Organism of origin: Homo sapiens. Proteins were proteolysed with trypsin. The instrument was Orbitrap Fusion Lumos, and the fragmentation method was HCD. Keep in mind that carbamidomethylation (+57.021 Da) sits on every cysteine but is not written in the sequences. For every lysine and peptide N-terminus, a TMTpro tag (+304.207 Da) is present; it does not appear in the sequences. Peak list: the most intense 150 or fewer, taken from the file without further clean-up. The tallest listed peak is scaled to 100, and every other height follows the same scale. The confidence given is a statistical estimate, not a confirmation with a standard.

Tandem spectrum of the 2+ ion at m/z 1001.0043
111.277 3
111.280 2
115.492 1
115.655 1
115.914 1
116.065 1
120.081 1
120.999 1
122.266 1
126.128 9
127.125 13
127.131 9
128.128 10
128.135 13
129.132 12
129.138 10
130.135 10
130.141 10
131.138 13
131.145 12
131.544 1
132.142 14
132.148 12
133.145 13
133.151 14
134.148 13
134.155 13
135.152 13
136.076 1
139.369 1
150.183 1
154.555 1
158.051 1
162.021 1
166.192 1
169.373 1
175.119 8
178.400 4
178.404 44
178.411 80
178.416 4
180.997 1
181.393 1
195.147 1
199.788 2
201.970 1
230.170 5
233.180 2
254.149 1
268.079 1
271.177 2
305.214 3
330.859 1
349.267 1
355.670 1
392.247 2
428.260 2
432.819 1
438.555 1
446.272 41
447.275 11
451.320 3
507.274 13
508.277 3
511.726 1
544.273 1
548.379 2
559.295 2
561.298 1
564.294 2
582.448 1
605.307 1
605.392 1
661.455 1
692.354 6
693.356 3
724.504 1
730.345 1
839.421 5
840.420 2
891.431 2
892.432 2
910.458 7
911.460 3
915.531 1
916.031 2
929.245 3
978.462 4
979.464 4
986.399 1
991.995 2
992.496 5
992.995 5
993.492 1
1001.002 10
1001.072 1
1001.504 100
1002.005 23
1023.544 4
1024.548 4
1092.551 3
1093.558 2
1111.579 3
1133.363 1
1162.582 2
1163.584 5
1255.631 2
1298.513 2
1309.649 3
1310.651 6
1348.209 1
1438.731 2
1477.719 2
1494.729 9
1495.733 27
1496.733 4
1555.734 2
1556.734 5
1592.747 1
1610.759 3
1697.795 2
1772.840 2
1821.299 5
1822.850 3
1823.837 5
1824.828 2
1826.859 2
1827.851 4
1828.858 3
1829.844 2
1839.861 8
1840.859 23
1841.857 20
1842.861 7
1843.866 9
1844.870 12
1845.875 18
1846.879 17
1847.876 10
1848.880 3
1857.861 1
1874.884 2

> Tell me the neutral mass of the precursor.
Computed: 1999.994 Da. Method: (m/z − 1.00728) × 2.

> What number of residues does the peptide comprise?
Its length is 16 residues.

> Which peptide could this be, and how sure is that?
SDGQFALSGSWDGTLR
How sure: 99%

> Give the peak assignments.
446.272 y4, 132.142 reporter ion, 133.151 reporter ion, 134.155 reporter ion, 507.274 b2, 133.145 reporter ion, 131.138 reporter ion, 128.135 reporter ion, 134.148 reporter ion, 127.125 reporter ion, 135.152 reporter ion, 132.148 reporter ion, 129.132 reporter ion, 131.145 reporter ion, 447.275 y4 isotope, 128.128 reporter ion, 129.138 reporter ion, 130.141 reporter ion, 130.135 reporter ion, 1001.002 p^2, 127.131 reporter ion, 1494.729 y14, 126.128 reporter ion, 175.119 y1, 910.458 b6, 692.354 b4, 992.496 p-NH3^2, 992.995 p-NH3^2 isotope, 839.421 b5, 979.464 y9 isotope, 1024.548 b7 isotope, 1023.544 b7, 978.462 y9, 911.460 b6 isotope, 508.277 b2 isotope, 1309.649 y12, 305.214 cleaved tag, 693.356 b4 isotope, 1555.734 b12, 1162.582 y11, 564.294 b3, 392.247 b1, 891.431 y8, 840.420 b5 isotope, 991.995 p-H2O^2, 892.432 y8 isotope, 1477.719 y14-NH3, 271.177 y2-NH3, 428.260 y4-H2O, 993.492 p-NH3^2 2nd isotope, 544.273 y5-NH3, 561.298 y5, 730.345 y6-NH3, 120.081 imm(F)

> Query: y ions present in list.
y1, y4, y5, y8, y9, y11, y12 and y14.